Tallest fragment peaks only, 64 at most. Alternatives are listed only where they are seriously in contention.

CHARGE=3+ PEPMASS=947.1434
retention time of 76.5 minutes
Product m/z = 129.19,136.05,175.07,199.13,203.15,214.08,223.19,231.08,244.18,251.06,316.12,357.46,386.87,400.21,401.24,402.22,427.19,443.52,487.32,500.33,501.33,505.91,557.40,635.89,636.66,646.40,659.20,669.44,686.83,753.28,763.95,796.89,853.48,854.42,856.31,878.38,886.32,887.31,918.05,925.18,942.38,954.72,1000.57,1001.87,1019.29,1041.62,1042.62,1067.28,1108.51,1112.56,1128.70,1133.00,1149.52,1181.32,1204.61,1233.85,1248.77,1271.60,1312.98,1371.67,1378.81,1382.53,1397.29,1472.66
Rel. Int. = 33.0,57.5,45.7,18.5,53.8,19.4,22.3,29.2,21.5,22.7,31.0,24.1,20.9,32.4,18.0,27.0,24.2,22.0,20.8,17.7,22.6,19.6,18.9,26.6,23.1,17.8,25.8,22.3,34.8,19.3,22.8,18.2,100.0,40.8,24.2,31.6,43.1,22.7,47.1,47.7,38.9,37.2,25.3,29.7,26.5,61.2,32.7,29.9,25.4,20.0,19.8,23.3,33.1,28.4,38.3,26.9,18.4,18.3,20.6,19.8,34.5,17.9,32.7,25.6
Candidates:
1) LTGMNESSDTIVVNSSYSTPQIIVQR 90%
PTMs: none
Formula: C120H199N33O44S
Calculated monoisotopic mass: 2838.4069 Da
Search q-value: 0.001
Measured neutral mass: 2838.408 Da
Order taken from the database: L1-T2, G3-I11, V13-N14, P20-I23, V24-Q25
Fragment assignments: Imm-Y 136.05, y1 175.07, a3 244.18, y3 402.22, y7^2 427.19, b5-NH3 500.33, b6 or y11^2 646.40, y14^2 796.89, y7 853.48, y7 isotope 854.42, y8 954.72, y9 1041.62, b11 1149.52, y10 1204.61, b12 1248.77, y24^2 1312.98, y12 1378.81

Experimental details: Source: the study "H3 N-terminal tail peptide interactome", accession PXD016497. organism=Xenopus laevis. Streptavidin beads carrying biotinylated H3.3 tail peptides incubated with interphase or mitotic egg extracts, washed, on-bead trypsin/LysC digestion, C18 StageTip desalting; RSLCnano nanoLC coupled to an Orbitrap Fusion Tribrid; Sequest HF search (Proteome Discoverer). Experimental condition: material: egg extract; extract: biotinylated H3.3 N-terminal tail peptide pull-down, streptavidin beads. Cleaved with trypsin. Fragmentation | HCD. Fragments were measured at unit resolution, so match them within 0.5 m/z.